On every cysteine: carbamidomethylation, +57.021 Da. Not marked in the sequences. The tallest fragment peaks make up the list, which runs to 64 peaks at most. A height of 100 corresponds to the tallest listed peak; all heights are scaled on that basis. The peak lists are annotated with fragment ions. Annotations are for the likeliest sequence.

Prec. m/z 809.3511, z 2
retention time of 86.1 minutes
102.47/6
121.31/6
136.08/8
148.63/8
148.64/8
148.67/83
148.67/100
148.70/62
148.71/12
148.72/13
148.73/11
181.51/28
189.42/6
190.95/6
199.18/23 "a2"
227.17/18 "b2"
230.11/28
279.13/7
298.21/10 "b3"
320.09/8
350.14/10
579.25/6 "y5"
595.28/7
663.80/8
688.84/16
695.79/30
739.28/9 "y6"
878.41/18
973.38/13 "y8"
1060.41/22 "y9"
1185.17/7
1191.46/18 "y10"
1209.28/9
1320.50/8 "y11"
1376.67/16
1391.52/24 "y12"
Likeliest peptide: LLAEMSSFCGDMEK
ID confidence: 99%
Modifications: only the fixed ones
Chemical formula: C67H108N16O24S3
Calculated monoisotopic mass: 1616.6885 Da
Bond coverage: 7 of 13
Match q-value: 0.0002
Observed mass: 1616.688 Da
Order not shown by the fragments: S7-F8, G10-K14

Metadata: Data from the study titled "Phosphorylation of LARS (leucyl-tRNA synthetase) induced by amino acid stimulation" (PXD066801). This one is from Homo sapiens. Sample conditions: strain: HEK293T; material: cells; genotype: overexpression of FLAG-tagged LARS; extract: anti-FLAG affinity purification, in-gel digest of LARS band. Proteolysis was carried out with trypsin. Acquisition instrument: Orbitrap Eclipse.